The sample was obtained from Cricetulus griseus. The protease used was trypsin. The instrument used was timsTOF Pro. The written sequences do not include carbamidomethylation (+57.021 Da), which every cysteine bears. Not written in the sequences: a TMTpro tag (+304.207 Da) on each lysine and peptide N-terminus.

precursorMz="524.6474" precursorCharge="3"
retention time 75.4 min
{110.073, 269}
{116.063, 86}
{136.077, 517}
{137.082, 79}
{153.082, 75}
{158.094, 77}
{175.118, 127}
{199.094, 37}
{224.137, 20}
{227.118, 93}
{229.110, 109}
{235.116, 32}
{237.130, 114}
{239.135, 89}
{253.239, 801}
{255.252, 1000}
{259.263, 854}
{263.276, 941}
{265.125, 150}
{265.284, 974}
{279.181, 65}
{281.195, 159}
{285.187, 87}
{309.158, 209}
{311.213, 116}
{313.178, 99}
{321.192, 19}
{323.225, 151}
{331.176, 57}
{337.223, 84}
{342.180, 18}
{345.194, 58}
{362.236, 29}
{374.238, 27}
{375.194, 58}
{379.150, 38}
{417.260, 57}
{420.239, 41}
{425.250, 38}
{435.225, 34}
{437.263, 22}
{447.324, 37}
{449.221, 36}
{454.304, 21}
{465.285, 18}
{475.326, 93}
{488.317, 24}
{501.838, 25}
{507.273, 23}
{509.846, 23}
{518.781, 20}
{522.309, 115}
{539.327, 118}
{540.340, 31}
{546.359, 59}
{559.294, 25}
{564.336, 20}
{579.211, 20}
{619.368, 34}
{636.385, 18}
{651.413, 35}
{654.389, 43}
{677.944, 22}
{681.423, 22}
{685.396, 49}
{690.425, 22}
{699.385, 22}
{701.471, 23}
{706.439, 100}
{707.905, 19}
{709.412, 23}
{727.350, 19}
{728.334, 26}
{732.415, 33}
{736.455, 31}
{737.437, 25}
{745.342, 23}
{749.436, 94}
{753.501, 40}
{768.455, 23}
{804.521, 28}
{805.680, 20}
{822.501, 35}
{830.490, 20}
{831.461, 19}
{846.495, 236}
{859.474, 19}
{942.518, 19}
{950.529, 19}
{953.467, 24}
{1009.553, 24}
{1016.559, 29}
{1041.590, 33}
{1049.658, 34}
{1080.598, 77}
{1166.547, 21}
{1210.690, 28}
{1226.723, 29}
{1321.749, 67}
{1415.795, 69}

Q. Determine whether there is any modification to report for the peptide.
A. No, none.

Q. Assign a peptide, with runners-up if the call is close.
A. GLAYPARPGPLR
Match probability: 98%

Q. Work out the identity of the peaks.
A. [(136.077, "immonium Y"), (137.082, "immonium Y isotope"), (158.094, "y_1-NH3"), (175.118, "y_1"), (362.236, "b_1"), (425.250, "y_4-NH3"), (447.324, "a_2"), (475.326, "b_2"), (522.309, "y_5-NH3"), (539.327, "y_5"), (546.359, "b_3"), (681.423, "a_4"), (709.412, "b_4"), (749.436, "y_7-NH3"), (846.495, "y_8-NH3"), (1009.553, "y_9-NH3"), (1016.559, "b_7-NH3"), (1080.598, "y_10-NH3"), (1210.690, "y_11")]

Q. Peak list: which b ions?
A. b1, b2, b3 and b4.